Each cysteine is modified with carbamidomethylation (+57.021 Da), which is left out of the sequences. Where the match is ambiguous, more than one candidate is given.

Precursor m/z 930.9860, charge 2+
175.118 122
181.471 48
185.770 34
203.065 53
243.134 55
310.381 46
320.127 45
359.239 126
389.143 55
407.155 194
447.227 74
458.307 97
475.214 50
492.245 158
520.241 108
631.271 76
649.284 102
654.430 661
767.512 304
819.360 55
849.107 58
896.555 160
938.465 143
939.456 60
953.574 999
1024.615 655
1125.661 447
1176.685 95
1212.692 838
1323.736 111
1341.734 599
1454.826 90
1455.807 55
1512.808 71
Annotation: 175.118 = y1; 359.239 = y3; 458.307 = y4; 654.430 = y6; 767.512 = y7; 896.555 = y8; 953.574 = y9; 1024.615 = y10; 1125.661 = y11; 1212.692 = y12; 1341.734 = y13; 1454.826 = y14; 203.065 = b2; 407.155 = b4; 520.241 = b5; 649.284 = b6; 389.143 = b4-18; 631.271 = b6-18; 492.245 = a5; 243.134 = int(LE)
Interpretation: SDFGLESTAGEIPVVAIR (0.99)
PTMs: none
Calculated mass: 1859.9629 Da
Precursor mass error: -2.9 ppm
Explained intensity: 86%
Bond coverage: 13 of 17
From protein: Protein disulfide-isomerase A3 (PDIA3, P30101)
Residues: 312-329
Taxon: Homo sapiens
Neutral mass: 1859.957 Da
Specificity: one end was not made by the enzyme
Residues whose order the peaks leave open: S1-D2, F3-G4, P13-V14, A16-I17

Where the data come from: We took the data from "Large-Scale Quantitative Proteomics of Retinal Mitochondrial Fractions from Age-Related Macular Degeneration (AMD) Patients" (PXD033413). The biological material was derived from Homo sapiens. Conditions of this sample: material: retinal pigment epithelium, organelle-enriched fraction; clinical group: no AMD (Minnesota Grading System stage 1). The protease here was trypsin. Measurements were performed with Orbitrap Fusion Lumos as the instrument.